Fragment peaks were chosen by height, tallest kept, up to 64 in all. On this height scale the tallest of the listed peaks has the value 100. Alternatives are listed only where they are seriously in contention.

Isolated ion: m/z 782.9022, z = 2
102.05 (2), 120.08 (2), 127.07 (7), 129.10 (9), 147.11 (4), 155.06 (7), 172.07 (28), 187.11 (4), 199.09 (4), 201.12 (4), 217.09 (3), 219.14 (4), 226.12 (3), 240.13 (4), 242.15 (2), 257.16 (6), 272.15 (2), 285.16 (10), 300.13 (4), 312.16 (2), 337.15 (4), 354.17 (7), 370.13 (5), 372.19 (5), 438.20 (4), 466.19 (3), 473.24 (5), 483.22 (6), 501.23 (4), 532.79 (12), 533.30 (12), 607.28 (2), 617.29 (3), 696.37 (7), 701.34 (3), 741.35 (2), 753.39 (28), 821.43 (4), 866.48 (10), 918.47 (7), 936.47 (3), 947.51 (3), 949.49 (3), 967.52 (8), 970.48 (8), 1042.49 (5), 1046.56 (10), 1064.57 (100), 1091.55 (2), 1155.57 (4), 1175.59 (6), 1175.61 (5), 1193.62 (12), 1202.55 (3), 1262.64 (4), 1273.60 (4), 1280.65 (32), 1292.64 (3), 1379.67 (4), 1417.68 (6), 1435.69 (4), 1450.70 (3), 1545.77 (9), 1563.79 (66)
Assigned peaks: 102.05 -> immonium E, 172.07 -> b2, 201.12 -> internal IS, 285.16 -> b3, 372.19 -> b4, 473.24 -> a5, 483.22 -> b5-H2O, 501.23 -> b5, 532.79 -> y10^2, 533.30 -> y5, 696.37 -> y6, 701.34 -> b14-NH3^2, 753.39 -> y7, 866.48 -> y8, 967.52 -> y9, 1046.56 -> y10-H2O, 1064.57 -> y10, 1175.61 -> y11-H2O, 1193.62 -> y11, 1262.64 -> y12-H2O, 1280.65 -> y12
Rank 1: GNISEPTIGYGSNKK
Probability: 99%
Alternative assignments: none close
Modifications: none | Calculated mass: 1563.7893 Da | Matched intensity: 55%

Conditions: The protease here was trypsin.